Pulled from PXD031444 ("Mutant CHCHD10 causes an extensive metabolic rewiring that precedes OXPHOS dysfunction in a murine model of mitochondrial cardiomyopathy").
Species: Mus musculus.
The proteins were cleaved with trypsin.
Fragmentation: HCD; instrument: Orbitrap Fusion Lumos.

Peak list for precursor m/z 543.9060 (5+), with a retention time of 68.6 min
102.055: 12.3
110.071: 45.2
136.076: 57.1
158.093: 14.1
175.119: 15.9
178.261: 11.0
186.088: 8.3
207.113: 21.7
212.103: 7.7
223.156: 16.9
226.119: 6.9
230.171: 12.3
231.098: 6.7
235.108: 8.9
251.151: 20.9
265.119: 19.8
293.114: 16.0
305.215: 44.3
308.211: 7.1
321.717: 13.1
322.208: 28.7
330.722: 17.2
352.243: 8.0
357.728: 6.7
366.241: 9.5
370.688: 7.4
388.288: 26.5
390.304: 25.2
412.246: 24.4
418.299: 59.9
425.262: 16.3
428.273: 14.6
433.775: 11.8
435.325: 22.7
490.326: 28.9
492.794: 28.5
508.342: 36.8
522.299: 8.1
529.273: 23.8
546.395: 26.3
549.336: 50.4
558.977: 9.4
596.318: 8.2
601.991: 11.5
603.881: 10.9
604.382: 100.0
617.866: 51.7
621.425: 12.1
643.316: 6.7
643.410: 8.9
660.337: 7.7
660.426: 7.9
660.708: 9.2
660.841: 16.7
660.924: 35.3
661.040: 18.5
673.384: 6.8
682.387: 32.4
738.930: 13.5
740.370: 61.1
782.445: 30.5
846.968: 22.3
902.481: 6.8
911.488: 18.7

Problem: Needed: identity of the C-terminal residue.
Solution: R (arginine).

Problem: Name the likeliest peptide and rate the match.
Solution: LK[+304.2071]NAYEESLEHLETFK[+304.2071]R, probability 99%

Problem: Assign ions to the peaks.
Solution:
m/z 136.076: imm(Y)
m/z 617.866: y7(2+)
m/z 549.336: y6(2+)
m/z 110.071: imm(H)
m/z 305.215: tag ion
m/z 682.387: y8(2+)
m/z 782.445: y10(2+)
m/z 322.208: b3-NH3(2+)
m/z 492.794: y5(2+)
m/z 546.395: b2
m/z 412.246: y7(3+)
m/z 846.968: y11(2+)
m/z 207.113: int. AY-CO
m/z 251.151: int. HL
m/z 265.119: int. YE-CO
m/z 911.488: y12(2+)
m/z 330.722: b3(2+)
m/z 223.156: int. HL-CO
m/z 293.114: int. YE
m/z 175.119: y1
m/z 428.273: y4(2+)
m/z 158.093: y1-NH3
m/z 738.930: y9(2+)
m/z 321.717: b3-H2O(2+)
m/z 102.055: imm(E)
m/z 366.241: b4(2+)
m/z 235.108: int. AY
m/z 643.410: b3-NH3
m/z 186.088: int. NA
m/z 902.481: y12-H2O(2+)
m/z 673.384: y8-H2O(2+)
m/z 357.728: b4-NH3(2+)
m/z 231.098: int. ET

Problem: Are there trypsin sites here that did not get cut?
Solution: 2, after K2 and K16.

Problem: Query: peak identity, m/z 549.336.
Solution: At m/z 549.336 the ion is y6(2+), which denotes the last 6 residues (LETFKR), charge 2+.